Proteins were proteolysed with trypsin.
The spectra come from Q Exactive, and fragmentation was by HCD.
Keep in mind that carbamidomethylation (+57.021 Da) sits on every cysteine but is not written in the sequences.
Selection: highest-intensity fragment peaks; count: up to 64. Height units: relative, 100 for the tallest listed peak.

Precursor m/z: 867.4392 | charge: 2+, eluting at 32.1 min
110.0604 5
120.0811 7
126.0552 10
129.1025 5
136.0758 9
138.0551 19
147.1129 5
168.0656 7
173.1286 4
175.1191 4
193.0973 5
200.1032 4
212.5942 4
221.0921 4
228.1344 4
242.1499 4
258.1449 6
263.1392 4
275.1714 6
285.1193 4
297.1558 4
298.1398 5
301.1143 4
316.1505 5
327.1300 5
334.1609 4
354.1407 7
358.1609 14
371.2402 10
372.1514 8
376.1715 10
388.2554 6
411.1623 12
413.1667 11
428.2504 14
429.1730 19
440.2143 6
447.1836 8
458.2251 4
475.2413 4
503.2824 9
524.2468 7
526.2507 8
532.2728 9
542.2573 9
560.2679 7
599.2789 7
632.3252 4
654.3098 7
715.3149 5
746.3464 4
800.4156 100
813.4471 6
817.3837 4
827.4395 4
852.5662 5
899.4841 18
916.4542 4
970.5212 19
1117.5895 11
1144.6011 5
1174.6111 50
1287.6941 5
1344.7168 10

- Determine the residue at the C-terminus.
  K = lysine.

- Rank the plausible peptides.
  SGSSAGIGFAVPAEDIQK
Confidence: confident

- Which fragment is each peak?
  {"y1+": 147.1129, "y2+": 275.1714, "y3+": 388.2554, "y4+": 503.2824, "y5+": 632.3252, "y7+": 800.4156, "y8+": 899.4841, "y9+": 970.5212, "y10+": 1117.5895, "y11+": 1174.6111, "y12+": 1287.6941, "y13+": 1344.7168, "b6+": 447.1836, "b7+": 560.2679, "y1-H2O+": 129.1025, "y2-NH3+": 258.1449, "b4-H2O+": 301.1143, "b5-H2O+": 372.1514, "b6-H2O+": 429.1730, "b7-H2O+": 542.2573, "b8-H2O+": 599.2789, "b9-H2O+": 746.3464, "b10-H2O+": 817.3837, "b11-H2O+": 916.4542, "a7+": 532.2728, "int GIG": 228.1344, "int IQ": 242.1499, "int PAE": 298.1398, "int EDI": 358.1609, "int PAED": 413.1667, "int PAEDI": 526.2507, "int PAEDIQ": 654.3098, "Imm-F": 120.0811}

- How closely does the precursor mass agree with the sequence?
  Computed m/z 867.4389, giving +0.4 ppm error.

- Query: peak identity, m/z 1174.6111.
  The m/z 1174.6111 peak is y11+, meaning the last 11 residues (GFAVPAEDIQK), charge 1+.

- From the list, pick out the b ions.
  b6 and b7.